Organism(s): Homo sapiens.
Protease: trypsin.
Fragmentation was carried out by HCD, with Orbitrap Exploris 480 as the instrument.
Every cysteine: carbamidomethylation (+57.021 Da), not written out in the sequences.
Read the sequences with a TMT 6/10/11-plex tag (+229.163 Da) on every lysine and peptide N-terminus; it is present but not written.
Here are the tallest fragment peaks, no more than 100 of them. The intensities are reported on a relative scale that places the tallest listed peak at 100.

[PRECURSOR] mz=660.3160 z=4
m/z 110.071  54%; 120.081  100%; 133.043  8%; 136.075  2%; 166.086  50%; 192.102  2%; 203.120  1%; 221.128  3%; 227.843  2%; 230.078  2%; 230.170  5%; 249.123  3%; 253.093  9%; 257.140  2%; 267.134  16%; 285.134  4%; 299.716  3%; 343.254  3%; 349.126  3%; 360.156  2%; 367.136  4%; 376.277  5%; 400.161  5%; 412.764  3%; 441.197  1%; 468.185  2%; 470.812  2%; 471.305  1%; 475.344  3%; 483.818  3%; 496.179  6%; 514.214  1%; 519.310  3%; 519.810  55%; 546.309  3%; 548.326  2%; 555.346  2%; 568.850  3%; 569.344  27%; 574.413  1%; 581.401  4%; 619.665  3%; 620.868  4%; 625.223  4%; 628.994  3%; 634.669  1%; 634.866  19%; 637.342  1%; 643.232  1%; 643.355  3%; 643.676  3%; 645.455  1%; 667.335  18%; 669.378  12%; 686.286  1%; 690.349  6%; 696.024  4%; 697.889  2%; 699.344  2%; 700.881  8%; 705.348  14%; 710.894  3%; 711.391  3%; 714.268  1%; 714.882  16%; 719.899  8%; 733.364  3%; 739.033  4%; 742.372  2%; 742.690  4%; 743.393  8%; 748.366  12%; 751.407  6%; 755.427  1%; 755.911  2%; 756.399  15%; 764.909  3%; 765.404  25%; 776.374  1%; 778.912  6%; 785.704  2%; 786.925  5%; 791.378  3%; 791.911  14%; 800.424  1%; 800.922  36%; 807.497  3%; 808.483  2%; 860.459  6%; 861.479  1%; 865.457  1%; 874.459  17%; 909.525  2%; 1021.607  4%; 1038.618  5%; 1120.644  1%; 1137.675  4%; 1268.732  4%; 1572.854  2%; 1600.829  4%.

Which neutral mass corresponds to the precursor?
Result 2637.235 Da; calc: (m/z − 1.00728) × 4.

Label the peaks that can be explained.
120.08 → imm(F)
519.81 → b_7++
110.07 → imm(H)
166.09 → y_1
800.92 → b_12++
569.34 → b_8++
765.40 → b_11++
634.87 → b_9++
667.34 → b_15+++
874.46 → b_13++
714.88 → b_10++
267.13 → y_2
756.40 → b_11-H2O++
791.91 → b_12-H2O++
705.35 → b_16+++
748.37 → b_17+++
253.09 → internal-HD
133.04 → imm(C(cam))
496.18 → internal-HDNE
230.17 → cleaved tag
400.16 → internal-FHD
1038.62 → b_7
285.13 → internal-FH
581.40 → b_3-NH3
1268.73 → b_9
367.14 → internal-HDN
1137.68 → b_8
1600.83 → b_12
412.76 → b_5++
807.50 → b_5-NH3
791.38 → b_18+++
249.12 → y_2-H2O
299.72 → b_3++
628.99 → b_14+++
343.25 → b_1
257.14 → internal-FH-CO
230.08 → internal-DN
865.46 → b_13-H2O++
441.20 → internal-PEVD

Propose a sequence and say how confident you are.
{"LVRPEVDVMCTAFHDNEETF": 0.99}

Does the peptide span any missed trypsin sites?
It has none.

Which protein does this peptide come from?
Albumin (ALB, P02768), residues 139 to 158.

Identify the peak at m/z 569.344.
Ion: b_8++. m/z: 569.344. Corresponds to the first 8 residues (LVRPEVDV), charge 2+.